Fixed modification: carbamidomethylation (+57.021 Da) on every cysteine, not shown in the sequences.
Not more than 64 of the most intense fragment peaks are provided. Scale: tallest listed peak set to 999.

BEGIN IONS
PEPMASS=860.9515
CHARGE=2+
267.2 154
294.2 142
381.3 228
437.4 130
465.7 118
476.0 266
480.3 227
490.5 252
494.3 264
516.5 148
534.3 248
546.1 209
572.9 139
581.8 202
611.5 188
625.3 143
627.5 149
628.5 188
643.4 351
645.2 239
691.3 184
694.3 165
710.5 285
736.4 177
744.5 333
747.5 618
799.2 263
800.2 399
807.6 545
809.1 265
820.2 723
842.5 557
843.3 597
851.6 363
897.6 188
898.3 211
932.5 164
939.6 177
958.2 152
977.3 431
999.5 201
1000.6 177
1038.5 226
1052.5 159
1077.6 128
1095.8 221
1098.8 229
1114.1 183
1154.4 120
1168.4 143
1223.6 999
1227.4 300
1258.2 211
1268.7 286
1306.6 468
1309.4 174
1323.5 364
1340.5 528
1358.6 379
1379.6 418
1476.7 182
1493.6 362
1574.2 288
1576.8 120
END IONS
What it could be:
#1 NLNGVM[Oxidation]VAVAELLSM[Oxidation]K 99%
Mods: oxidation on M6 and oxidation on M15
Error: -0.9 ppm
Protein: Histone-lysine N-methyltransferase 2D (KMT2D, O14686)
Residues: 4795-4810
Precursor neutral mass: 1719.888 Da
Residues whose order the peaks leave open: N1-L2, G4-V5, A8-V9, E11-L12, M15-K16
Annotation:
1223.6,y(11)
747.5,y(14)²⁺
807.6,y(7)
1340.5,b(13)
977.3,y(9)
1379.6,y(13)
851.6,precursor-H2O²⁺
1493.6,y(14)
744.5,b(7)
1227.4,b(12)
494.3,y(4)
645.2,b(6)
381.3,y(3) or b(4)-H2O
480.3,b(5)-H2O or y(9)-H2O²⁺
1476.7,y(14)-NH3
736.4,y(6)
294.2,y(2)

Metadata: In terms of species, the sample is from Homo sapiens. Sample conditions: strain: MCF-7; material: cells; extract: immunoprecipitate, in-gel trypsin digest. The digesting enzyme was trypsin. MS2 resolution: low (0.5 m/z tolerance).